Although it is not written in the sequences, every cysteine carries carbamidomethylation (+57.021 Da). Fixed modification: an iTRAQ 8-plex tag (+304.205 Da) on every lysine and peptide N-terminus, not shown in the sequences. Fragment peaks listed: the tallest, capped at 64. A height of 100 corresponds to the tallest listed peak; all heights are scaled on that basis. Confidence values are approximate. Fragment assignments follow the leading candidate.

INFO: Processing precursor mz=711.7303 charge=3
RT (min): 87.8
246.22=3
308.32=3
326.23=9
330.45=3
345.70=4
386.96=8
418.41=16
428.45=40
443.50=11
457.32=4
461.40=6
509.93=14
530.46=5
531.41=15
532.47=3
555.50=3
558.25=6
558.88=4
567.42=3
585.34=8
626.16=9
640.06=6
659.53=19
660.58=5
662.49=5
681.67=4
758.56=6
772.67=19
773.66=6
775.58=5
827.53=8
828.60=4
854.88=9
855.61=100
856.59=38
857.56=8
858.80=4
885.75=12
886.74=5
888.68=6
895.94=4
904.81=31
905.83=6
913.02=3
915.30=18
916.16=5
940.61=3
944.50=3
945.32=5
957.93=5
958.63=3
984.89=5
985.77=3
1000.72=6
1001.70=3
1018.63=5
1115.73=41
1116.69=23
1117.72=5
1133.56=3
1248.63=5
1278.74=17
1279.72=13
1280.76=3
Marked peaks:
- 326.23: y2 +CF
- 758.56: y3 +K
- 855.61: y4 +P
- 428.45: y4^2
- 1018.63: y5 +Y
- 509.93: y5^2
- 567.42: y6^2 +D
- 1248.63: y7 +D
- 681.67: y8^2 +L
- 418.41: b1 +I
- 531.41: b2 +I
- 659.53: b3 +Q
- 772.67: b4 +L
- 386.96: b4^2
- 885.75: b5 +L
- 443.50: b5^2
- 1000.72: b6 +D
- 1115.73: b7 +D
- 1278.74: b8 +Y
- 640.06: b8^2
- 904.81: b10^2 +PK
- 984.89: b11^2 +C
- 532.47: b2 isotope
- 660.58: b3 isotope
- 773.66: b4 isotope
- 856.59: y4 isotope
- 886.74: b5 isotope
- 1116.69: b7 isotope
- 1279.72: b8 isotope
Putative peptide: IIQLLDDYPKCF
Match probability: 99%
Formula: C85[13C]14H157N21[15N]2O26S | Backbone bonds with an ion: 11 of 11 | Termini: one end was not made by the enzyme | Order taken from the database: none

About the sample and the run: The specimen is from Rattus rattus. Conditions of this sample: material: INS-1E insulinoma cells; strain: INS-1E. Protein digestion was performed with trypsin. Spectra were acquired by CID fragmentation; the instrument was LTQ Orbitrap Velos. Fragment tolerance: 0.5 m/z.